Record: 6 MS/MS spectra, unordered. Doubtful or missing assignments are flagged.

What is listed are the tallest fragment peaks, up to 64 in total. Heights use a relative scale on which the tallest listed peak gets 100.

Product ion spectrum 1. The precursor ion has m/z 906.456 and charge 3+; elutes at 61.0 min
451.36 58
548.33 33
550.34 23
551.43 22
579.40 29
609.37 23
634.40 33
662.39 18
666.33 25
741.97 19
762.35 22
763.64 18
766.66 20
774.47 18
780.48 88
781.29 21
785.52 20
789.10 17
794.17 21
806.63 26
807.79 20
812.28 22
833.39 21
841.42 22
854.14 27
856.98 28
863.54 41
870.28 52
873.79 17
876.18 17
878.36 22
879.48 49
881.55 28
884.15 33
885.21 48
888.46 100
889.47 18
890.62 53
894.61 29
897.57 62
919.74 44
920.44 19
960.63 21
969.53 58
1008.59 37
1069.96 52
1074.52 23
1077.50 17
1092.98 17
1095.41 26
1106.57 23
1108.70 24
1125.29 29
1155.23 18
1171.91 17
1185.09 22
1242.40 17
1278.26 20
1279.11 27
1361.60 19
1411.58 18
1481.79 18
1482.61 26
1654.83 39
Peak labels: y1 at 451.36 | y2 at 579.40 | y3 at 666.33 | y4 at 780.48 | y12 2+ at 812.28 | b3 at 634.40 | b6 at 1008.59 | b7 at 1095.41 | b7 2+ at 548.33 | b10 at 1411.58 | b11 at 1482.61 | b11 2+ at 741.97 | b13 2+ at 863.54 | b15 2+ at 969.53 | b17 2+ at 1069.96 | b7-H2O at 1077.50 | b15-H2O 2+ at 960.63 | b5 or y5 at 879.48 | y14 2+ or b14 2+ at 919.74 | y4 M+1 at 781.29
Candidate sequences:
1) [TMTpro]-SELNMESNSDAQDLVNSQK[TMTpro] [99%]
Neutral mass: 2716.346 Da

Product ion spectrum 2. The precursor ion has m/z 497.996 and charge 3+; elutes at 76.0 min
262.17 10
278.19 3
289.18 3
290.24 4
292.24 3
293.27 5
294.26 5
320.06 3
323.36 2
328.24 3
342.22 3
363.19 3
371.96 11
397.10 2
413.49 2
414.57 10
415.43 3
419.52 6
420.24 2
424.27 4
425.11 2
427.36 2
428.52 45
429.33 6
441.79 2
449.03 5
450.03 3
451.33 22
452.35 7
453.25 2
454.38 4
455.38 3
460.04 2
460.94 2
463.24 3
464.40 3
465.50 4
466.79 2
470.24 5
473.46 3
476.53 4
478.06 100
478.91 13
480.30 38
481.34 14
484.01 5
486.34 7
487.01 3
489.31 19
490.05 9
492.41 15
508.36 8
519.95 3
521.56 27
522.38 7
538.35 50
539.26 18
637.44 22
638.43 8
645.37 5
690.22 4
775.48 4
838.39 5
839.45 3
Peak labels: y1 at 451.33 | y2 at 538.35 | y3 at 637.44 | b3 at 645.37 | b4 2+ at 371.96 | b5 2+ at 428.52 | b6 2+ at 478.06 | b7 2+ at 521.56 | p-H2O 3+ at 492.41 | y1 M+1 at 452.35 | y2 M+1 at 539.26 | y3 M+1 at 638.43
Candidate sequences:
1) [TMTpro]-LLNPLVSK[TMTpro] [50%]
2) [TMTpro]-ILNPLVSK[TMTpro] [50%]
Neutral mass: 1490.966 Da

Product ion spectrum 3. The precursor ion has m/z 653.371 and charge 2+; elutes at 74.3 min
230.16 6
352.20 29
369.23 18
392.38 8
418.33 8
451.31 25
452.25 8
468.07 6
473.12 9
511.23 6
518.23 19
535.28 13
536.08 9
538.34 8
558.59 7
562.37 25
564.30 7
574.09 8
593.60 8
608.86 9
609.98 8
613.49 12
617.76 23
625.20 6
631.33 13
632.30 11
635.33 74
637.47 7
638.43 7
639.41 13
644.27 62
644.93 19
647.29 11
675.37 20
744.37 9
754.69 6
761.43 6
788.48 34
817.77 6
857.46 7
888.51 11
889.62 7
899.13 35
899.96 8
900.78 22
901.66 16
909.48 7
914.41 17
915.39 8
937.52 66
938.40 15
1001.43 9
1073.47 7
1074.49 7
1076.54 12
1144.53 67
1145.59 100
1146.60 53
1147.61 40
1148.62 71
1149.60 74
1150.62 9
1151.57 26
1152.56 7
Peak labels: y3 at 369.23 | y4 at 518.23 | y5 at 631.33 | y6 at 744.37 | y7 at 857.46 | y8 at 914.41 | b1 at 392.38 | b3 at 562.37 | b4 at 675.37 | b5 at 788.48 | b6 at 937.52 | y3-NH3 at 352.20 | a6 at 909.48 | p-H2O 2+ at 644.27 | y8 M+1 at 915.39 | b6 M+1 at 938.40
Candidate sequences:
1) [TMTpro]-SGLLLC[Methylthio]PPR [99%]
Neutral mass: 1304.727 Da

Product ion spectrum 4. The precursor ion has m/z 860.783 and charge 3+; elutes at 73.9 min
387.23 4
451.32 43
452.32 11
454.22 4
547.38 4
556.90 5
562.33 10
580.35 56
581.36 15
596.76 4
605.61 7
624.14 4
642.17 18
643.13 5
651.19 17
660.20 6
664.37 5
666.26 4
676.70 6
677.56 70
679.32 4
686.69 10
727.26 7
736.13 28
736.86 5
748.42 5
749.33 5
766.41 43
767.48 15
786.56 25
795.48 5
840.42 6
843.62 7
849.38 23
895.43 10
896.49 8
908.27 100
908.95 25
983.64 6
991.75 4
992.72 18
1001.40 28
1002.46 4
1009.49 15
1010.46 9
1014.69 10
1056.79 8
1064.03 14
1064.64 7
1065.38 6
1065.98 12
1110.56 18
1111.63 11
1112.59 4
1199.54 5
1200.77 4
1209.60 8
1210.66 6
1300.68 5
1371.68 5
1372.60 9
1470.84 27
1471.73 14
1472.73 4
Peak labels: y1 at 451.32 | y2 at 580.35 | y3 at 766.41 | y4 at 895.43 | y5 at 1009.49 | y6 at 1110.56 | y7 at 1209.60 | y15 2+ at 1014.69 | b3 at 666.26 | b4 at 795.48 | b6 at 983.64 | b8 at 1199.54 | b9 at 1300.68 | b9 2+ at 651.19 | b10 at 1371.68 | b10 2+ at 686.69 | b11 at 1470.84 | b11 2+ at 736.13 | b12 2+ at 786.56 | b14 2+ at 908.27 | b15 2+ at 1001.40 | b16 2+ at 1065.98 | y2-H2O at 562.33 | y3-H2O at 748.42 | b10-H2O 2+ at 677.56 | y1 M+1 at 452.32 | y2 M+1 at 581.36 | y5 M+1 at 1010.46 | y6 M+1 at 1111.63 | y7 M+1 at 1210.66 | b11 M+1 at 1471.73
Candidate sequences:
1) [TMTpro]-TFLETSTDTAVTNEWEK[TMTpro] [99%]
Neutral mass: 2579.327 Da

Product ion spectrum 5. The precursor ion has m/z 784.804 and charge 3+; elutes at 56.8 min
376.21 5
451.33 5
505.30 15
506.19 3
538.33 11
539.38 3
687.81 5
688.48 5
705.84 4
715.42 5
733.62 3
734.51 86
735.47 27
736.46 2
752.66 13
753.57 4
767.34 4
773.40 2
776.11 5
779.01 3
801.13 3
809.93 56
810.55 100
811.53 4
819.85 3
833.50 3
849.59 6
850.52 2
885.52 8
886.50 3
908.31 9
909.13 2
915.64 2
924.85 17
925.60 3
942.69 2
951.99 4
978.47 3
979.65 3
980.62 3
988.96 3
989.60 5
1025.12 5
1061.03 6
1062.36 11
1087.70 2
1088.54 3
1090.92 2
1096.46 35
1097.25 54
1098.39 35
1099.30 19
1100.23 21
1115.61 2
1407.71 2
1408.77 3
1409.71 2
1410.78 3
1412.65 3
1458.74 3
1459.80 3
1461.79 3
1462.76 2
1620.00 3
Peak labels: y1 at 451.33 | y2 at 538.33 | y4 at 734.51 | y6 at 978.47 | y7 at 1410.78 | y7 2+ at 705.84 | y12 2+ at 924.85 | b1 at 376.21 | b2 at 505.30 | b4 at 715.42 | b6 at 885.52 | b9 2+ at 752.66 | b10 2+ at 809.93 | b12 2+ at 908.31 | y10-H2O at 1620.00 | b2 M+1 at 506.19 | y2 M+1 at 539.38 | y4 M+1 at 735.47 | b6 M+1 at 886.50
Candidate sequences:
1) [TMTpro]-AEPLAVGK[TMTpro]EDPVSK[TMTpro] [99%]
Neutral mass: 2351.390 Da

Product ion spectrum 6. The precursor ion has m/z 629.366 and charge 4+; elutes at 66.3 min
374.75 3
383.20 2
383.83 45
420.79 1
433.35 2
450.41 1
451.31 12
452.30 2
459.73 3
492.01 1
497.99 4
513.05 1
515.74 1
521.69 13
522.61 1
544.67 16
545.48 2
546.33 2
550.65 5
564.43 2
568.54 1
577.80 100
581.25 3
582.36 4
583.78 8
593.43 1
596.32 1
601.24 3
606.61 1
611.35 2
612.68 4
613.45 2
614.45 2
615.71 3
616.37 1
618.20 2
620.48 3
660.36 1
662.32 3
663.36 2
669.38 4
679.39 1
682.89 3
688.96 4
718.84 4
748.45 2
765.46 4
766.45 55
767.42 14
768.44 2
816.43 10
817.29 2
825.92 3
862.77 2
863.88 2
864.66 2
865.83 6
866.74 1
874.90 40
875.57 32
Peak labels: y1 at 451.31 | y2 at 582.36 | y3 at 669.38 | y4 at 766.45 | y4 2+ at 383.83 | b8 2+ at 688.96 | b12 2+ at 874.90 | b11-H2O 2+ at 816.43 | y1 M+1 at 452.30 | y4 M+1 at 767.42
Candidate sequences:
1) [TMTpro]-GPSLK[TMTpro]GDLDASVPSMK[TMTpro] [99%]
Neutral mass: 2513.435 Da

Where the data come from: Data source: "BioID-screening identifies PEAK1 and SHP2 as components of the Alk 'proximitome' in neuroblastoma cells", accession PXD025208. Organism(s): Homo sapiens. The study used BioID proximity labelling to identify proteins near the receptor tyrosine kinase ALK in neuroblastoma cells. Cells expressing inducible ALK-BirA* fusions were stimulated with ALKAL ligands with or without the ALK inhibitor lorlatinib. Biotinylated proteins were pulled down and quantified by TMT multiplexing. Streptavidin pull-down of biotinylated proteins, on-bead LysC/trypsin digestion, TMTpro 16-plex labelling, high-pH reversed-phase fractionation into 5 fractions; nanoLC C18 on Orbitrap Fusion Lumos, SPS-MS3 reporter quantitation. Peptides were generated by digestion with trypsin. Acquired on Orbitrap Fusion Lumos with CID. The fragment scans are low resolution (about ±0.5 m/z).